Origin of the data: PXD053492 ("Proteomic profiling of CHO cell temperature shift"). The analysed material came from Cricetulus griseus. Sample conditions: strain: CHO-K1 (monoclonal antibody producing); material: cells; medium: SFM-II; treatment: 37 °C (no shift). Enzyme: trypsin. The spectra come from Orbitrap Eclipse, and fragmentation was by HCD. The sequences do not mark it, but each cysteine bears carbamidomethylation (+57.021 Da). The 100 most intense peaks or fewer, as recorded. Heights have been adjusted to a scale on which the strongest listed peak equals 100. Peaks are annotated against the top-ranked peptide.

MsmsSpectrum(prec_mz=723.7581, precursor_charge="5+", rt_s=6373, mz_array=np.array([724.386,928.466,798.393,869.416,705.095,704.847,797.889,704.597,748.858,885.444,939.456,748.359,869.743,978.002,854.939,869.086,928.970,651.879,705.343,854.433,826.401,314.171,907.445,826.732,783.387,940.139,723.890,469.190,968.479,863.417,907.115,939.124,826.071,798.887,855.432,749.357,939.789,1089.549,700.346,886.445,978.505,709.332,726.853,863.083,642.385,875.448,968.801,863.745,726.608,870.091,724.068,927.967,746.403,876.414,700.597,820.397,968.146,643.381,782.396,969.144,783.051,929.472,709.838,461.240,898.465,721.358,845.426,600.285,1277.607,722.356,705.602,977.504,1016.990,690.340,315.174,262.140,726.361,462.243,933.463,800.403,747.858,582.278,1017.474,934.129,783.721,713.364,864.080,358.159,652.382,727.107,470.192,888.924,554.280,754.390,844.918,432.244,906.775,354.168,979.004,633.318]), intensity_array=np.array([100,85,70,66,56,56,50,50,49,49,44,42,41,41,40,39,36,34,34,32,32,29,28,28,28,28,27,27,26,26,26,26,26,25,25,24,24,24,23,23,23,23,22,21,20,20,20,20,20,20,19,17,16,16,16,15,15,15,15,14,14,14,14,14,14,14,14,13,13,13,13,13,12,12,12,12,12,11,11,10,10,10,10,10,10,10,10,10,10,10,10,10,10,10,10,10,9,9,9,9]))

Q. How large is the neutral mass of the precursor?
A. First m/z − 1.00728, then × 5: 3613.754 Da.

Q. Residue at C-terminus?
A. Lysine, i.e. K.

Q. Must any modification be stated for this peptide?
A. No modifications to list.

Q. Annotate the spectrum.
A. 354.168 (b3-H2O), 358.159 (int. LED), 469.190 (b4-H2O), 470.192 (b4-H2O M+1), 582.278 (b5-H2O), 600.285 (b5), 690.340 (y5), 700.346 (y11-H2O²⁺), 709.332 (y11²⁺), 709.838 (y11²⁺ M+1), 713.364 (b6), 782.396 (b7-H2O), 783.051 (y20³⁺), 783.387 (b14-NH3²⁺), 800.403 (b7), 826.071 (y21³⁺), 826.401 (y21³⁺ M+1), 826.732 (y21³⁺ M+2), 844.918 (y14²⁺), 845.426 (y14²⁺ M+1), 869.086 (y22³⁺), 869.416 (y22³⁺ M+1), 869.743 (y22³⁺ M+2), 876.414 (y7), 906.775 (y23³⁺), 907.115 (y23³⁺ M+1), 907.445 (y23³⁺ M+2), 939.124 (y24³⁺), 939.456 (y24³⁺ M+1), 939.789 (y24³⁺ M+2), 968.146 (y25³⁺), 968.479 (y25³⁺ M+1), 1016.990 (y17²⁺)

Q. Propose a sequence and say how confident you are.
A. ELEDLLSPLEESVKEQSGTIYLQHADEEREK - very strong
Probable co-eluting peptide: DVVFIVGEGEDHDIPIGIDK (3+, m/z 723.03): 262.140 (y2), 314.171 (b3), 432.244 (y4), 461.240 (b4), 642.385 (y6)